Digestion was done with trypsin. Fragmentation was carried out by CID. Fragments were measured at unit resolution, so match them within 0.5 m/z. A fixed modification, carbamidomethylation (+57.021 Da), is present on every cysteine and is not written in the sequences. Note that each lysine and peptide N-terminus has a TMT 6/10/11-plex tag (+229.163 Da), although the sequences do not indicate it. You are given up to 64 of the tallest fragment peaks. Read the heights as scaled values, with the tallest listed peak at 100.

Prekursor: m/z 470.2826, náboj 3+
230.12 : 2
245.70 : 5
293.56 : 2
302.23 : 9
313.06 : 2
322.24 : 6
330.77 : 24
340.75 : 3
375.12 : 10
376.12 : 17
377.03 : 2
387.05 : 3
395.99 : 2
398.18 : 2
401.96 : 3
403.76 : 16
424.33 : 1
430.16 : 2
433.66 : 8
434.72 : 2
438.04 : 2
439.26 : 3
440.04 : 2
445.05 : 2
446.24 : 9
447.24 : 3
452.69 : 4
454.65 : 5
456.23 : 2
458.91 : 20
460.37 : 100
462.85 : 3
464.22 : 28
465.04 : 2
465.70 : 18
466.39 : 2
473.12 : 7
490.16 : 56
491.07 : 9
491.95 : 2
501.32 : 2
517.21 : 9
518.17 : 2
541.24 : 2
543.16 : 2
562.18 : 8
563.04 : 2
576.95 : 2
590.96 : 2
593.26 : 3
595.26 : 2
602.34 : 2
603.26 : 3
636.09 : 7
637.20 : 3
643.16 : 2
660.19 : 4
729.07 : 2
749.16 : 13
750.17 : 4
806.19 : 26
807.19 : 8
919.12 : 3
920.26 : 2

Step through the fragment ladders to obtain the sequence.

The precursor at m/z 470.2826 with charge 3+ has a neutral mass of 1407.826 Da.

y ions, from the C-terminus, starting at water plus a proton (19.018):
y1 376.12: +357.10 = K(+229.16)
y2 490.16: +114.04 = N
y3 603.26: +113.10 = L/I
y4 660.19: +56.93 = G
Interval from the last y ion to the full peptide (MH+): 748.64 = an open gap

Series: b; read from: N-terminus; start: a proton (1.007):
b? 636.09: +635.08 = an open gap
b? 749.16: +113.07 = L/I
b? 806.19: +57.03 = G
Spacing between the final b ion and MH+ minus water: 584.63 = an open gap

Together the steps give (635.08 Da)LGLNK, with each open stretch written as its mass. L is written for L/I.

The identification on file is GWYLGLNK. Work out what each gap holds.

The gap of 635.08 is [TMT6plex]-GWY, calculated 635.327.
The peptide's calculated mass is 1407.828 Da.

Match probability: 0.99
Peak labels:
y3^2+: 302.23
y4^2+: 330.77
b4^2+: 375.12
y1: 376.12
y1 isotope: 377.03
y5^2+: 387.05
b5^2+: 403.76
b6^2+: 460.37
precursor-18^3+: 464.22
y2: 490.16
y2 isotope: 491.07
b7^2+: 517.21
y7^2+: 562.18
y3: 603.26
b3: 636.09
b3 isotope: 637.20
y4: 660.19
b4: 749.16
b4 isotope: 750.17
b5: 806.19
b5 isotope: 807.19